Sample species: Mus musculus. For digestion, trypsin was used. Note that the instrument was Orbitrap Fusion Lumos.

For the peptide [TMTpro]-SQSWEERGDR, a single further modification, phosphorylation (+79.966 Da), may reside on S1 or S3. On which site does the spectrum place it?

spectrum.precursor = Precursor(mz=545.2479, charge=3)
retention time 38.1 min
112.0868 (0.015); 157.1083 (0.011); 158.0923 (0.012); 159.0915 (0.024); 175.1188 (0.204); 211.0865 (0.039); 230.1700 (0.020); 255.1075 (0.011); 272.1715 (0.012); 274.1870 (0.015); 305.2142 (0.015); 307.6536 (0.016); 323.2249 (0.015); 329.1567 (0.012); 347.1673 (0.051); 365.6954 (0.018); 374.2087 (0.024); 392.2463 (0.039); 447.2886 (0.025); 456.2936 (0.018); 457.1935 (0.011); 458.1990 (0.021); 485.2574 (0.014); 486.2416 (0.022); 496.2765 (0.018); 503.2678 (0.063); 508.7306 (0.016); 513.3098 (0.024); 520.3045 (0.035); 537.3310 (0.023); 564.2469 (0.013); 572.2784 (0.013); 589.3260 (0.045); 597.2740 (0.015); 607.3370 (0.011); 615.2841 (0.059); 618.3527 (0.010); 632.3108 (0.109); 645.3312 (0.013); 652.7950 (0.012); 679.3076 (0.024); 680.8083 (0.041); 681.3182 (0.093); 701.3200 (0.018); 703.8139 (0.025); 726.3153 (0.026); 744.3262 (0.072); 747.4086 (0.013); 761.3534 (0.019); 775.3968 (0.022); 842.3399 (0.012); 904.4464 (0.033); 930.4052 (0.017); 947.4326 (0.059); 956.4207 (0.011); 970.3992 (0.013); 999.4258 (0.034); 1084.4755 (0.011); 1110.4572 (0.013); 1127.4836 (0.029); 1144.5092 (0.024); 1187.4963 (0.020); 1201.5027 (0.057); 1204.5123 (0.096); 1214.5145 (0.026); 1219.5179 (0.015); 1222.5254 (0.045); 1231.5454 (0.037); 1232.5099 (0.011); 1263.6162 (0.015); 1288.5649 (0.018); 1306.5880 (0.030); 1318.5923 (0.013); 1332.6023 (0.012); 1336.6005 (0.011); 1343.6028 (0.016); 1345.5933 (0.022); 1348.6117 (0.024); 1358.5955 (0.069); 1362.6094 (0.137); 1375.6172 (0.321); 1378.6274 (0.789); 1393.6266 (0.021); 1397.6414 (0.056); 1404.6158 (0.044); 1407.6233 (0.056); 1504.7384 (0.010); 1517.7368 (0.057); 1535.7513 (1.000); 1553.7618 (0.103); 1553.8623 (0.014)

The ion evidence from b1 at 392.2463 and b2 at 520.3045 matches a modified S3 and not a modification on S1. Assigned site S3: [TMTpro]-SQS[Phospho]WEERGDR.

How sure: 99%
Fragment assignments:
ion	m/z
y1	175.1188
y3	347.1673
y4	503.2678
y5	632.3108
y6	761.3534
y7	947.4326
b1	392.2463
b2	520.3045
y1-H2O	157.1083
y1-NH3	158.0923
y3-H2O	329.1567
y4-H2O	485.2574
y4-NH3	486.2416
y5-NH3	615.2841
y5-H2O^2+	307.6536
y6-NH3	744.3262
y7-NH3	930.4052
y8-H3PO4^2+	508.7306
y9-H3PO4	1144.5092
b3-H3PO4	589.3260
b5-H3PO4	904.4464
b9-H3PO4^2+	681.3182
int. ERGD	458.1990
immonium R-NH3	112.0868
immonium W	159.0915
intact tag	305.2142